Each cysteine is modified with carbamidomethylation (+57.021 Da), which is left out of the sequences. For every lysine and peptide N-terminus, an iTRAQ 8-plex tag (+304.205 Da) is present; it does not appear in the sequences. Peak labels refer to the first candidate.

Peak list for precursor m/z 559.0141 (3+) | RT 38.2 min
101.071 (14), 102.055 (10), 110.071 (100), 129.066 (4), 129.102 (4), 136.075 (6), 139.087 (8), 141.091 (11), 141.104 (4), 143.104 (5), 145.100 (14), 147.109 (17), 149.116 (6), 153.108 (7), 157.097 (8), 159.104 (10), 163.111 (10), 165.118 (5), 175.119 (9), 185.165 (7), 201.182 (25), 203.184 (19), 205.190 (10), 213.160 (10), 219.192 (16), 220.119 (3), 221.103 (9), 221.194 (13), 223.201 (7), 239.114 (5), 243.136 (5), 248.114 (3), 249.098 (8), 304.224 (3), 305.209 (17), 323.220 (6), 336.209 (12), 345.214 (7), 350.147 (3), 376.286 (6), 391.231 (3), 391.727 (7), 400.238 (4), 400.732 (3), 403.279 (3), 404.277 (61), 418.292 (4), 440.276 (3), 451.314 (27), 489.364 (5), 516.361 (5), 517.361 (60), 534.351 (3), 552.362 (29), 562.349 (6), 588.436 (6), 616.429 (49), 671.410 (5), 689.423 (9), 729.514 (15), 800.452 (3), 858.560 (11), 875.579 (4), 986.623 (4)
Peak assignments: 451.314 [y1 +K], 552.362 [y2 +T], 689.423 [y3 +H], 345.214 [y3^2], 404.277 [b1 +V], 517.361 [b2 +L], 616.429 [b3 +V], 729.514 [b4 +L], 858.560 [b5 +E], 986.623 [b6 +Q], 562.349 [b7^2 +H], 534.351 [y2-18], 671.410 [y3-18], 336.209 [y3-18^2], 800.452 [y4-17], 400.238 [y4-18^2], 400.732 [y4-17^2], 376.286 [a1], 489.364 [a2], 588.436 [a3], 185.165 [internal LV-28], 213.160 [internal LV], 221.103 [internal HT-18], 239.114 [internal HT], 101.071 [imm. Q], 102.055 [imm. E], 110.071 [imm. H], 305.209 [whole tag]
Top hit: VLVLEQHTK - 0.99
Chemical formula: C62[13C]14H131N19[15N]2O20
Calculated monoisotopic mass: 1674.0290 Da
Precursor error: -5.1 ppm
Backbone bonds with an ion: 8 of 8
Source protein: All-trans-retinol 13,14-reductase (RETSAT, A0A452DUL4)
Residues: 92-100
Measured neutral mass: 1674.020 Da
Stretches of unproven order: none

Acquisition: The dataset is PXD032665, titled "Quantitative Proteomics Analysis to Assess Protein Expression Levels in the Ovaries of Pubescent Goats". This sample is of Capra hircus origin. Sample details: strain: Anhui white goat; material: ovary; itraq mix: prepubertal and pubertal ovaries. The peptides come from proteins digested with trypsin. Instrument of acquisition: Q Exactive HF.